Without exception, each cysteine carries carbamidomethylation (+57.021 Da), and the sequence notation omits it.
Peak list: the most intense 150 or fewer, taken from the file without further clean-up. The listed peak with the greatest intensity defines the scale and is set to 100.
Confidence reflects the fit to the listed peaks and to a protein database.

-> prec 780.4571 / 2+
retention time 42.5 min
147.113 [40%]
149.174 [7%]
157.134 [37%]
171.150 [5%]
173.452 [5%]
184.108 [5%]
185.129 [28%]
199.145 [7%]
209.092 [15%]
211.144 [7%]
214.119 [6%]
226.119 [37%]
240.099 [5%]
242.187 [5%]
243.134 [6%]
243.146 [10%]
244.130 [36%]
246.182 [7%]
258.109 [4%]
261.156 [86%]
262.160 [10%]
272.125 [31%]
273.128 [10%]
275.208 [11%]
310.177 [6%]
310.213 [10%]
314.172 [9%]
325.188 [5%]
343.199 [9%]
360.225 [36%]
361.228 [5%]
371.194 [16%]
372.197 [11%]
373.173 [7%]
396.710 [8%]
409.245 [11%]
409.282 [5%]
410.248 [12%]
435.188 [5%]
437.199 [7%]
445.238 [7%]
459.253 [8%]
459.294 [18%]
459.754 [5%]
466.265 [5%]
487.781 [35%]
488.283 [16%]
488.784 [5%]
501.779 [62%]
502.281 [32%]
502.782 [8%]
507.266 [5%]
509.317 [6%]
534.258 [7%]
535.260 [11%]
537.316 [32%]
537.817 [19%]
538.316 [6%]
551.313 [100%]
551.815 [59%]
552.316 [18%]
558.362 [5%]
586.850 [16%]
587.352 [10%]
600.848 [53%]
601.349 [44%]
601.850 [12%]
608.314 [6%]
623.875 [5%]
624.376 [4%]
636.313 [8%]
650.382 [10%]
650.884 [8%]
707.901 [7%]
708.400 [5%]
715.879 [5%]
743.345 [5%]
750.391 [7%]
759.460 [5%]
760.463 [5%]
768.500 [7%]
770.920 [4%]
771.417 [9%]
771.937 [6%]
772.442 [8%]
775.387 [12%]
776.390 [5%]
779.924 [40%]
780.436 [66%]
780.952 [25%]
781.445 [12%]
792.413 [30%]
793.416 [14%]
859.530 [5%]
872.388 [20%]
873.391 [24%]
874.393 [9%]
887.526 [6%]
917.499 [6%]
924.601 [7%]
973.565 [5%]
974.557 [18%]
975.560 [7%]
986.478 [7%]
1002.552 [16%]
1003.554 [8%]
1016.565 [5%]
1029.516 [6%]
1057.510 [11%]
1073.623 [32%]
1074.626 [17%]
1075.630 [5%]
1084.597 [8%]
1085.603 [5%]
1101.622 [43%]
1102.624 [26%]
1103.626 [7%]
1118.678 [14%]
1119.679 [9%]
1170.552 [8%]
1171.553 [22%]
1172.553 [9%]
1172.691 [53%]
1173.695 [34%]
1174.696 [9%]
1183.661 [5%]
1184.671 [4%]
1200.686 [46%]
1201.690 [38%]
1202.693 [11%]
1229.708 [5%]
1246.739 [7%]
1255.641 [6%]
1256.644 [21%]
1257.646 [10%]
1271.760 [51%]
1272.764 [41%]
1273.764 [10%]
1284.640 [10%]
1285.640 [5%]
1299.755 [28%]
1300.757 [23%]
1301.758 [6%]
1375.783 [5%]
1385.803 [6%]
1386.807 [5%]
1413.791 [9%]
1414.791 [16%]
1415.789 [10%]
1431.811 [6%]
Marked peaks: 551.313 [b10++] | 261.156 [y2+] | 501.779 [b9++] | 551.815 [b10++ 13C] | 600.848 [b11++] | 1172.691 [a11+] | 1271.760 [a12+] | 1200.686 [b11+] | 601.349 [b11++ 13C] | 1101.622 [b10+] | 1272.764 [a12+ 13C] | 147.113 [y1+] | 1201.690 [b11+ 13C] | 157.134 [a2+] | 244.130 [y2-NH3+] | 360.225 [y3+] | 1173.695 [a11+ 13C] | 502.281 [b9++ 13C] | 1073.623 [a10+] | 792.413 [b7+] | 1299.755 [b12+] | 185.129 [b2+] | 1102.624 [b10+ 13C] | 1300.757 [b12+ 13C] | 974.557 [a9+] | 552.316 [b10++ 13C2] | 459.294 [y4+] | 1074.626 [a10+ 13C] | 371.194 [int LEQ] | 1002.552 [b9+] | 1118.678 [y10+] | 793.416 [b7+ 13C] | 601.850 [b11++ 13C2] | 775.387 [b7-NH3+] | 1202.693 [b11+ 13C2] | 262.160 [y2+ 13C] | 650.382 [b12++] | 243.146 [y2-H2O+] | 1273.764 [a12+ 13C2] | 310.213 [int PIV] | 1413.791 [b13+] | 314.172 [b3+] | 1174.696 [a11+ 13C2] | 1119.679 [y10+ 13C] | 343.199 [y3-NH3+] | 772.442 [precursor-NH3++ 13C] | 502.782 [b9++ 13C2] | 1084.597 [b10-NH3+] | 636.313 [b6+] | 396.710 [b7++] | 650.884 [b12++ 13C] | 1003.554 [b9+ 13C] | 445.238 [b8++] | 975.560 [a9+ 13C] | 199.145 [int VV] | 1103.626 [b10+ 13C2] | 924.601 [y8+] | 1246.739 [y11+] | 211.144 [int PI] | 768.500 [y7+] | 608.314 [a6+] | 771.937 [precursor-NH3++] | 214.119 [int VN] | 1385.803 [a13+] | 1301.758 [b12+ 13C2] | 243.134 [int LE] | 171.150 [int VV-CO] | 240.099 [int EQ-H2O] | 558.362 [y5+] | 409.282 [int PIVV] | 1375.783 [y12+] | 1386.807 [a13+ 13C] | 1075.630 [a10+ 13C2] | 1229.708 [y11-NH3+] | 361.228 [y3+ 13C] | 623.875 [y11++] | 1183.661 [b11-NH3+] | 1085.603 [b10-NH3+ 13C] | 776.390 [b7-NH3+ 13C] | 258.109 [int EQ] | 624.376 [y11++ 13C] | 1184.671 [b11-NH3+ 13C]
Suggested sequence: ALEQGHRPIVVVNK (0.99)
Mods: none
Molecular formula: C69H118N22O19
Calculated mass: 1558.8944 Da
Error: +3.4 ppm
Matched intensity: 66%
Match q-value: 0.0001
Taxon: Fusobacterium nucleatum
Precursor neutral mass: 1558.900 Da

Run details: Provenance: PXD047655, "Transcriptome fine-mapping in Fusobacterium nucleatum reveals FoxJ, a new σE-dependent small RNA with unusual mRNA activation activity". Source organism: Fusobacterium nucleatum subsp. nucleatum ATCC 23726. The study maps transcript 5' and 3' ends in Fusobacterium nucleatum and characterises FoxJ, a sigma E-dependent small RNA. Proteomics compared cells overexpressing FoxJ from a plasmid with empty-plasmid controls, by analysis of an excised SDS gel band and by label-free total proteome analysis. Sample details: strain: ATCC 23726; material: cells; genome: NZ_CP028109.1. Peptides were generated by digestion with trypsin. Fragmentation was carried out by HCD, with Orbitrap Fusion as the instrument.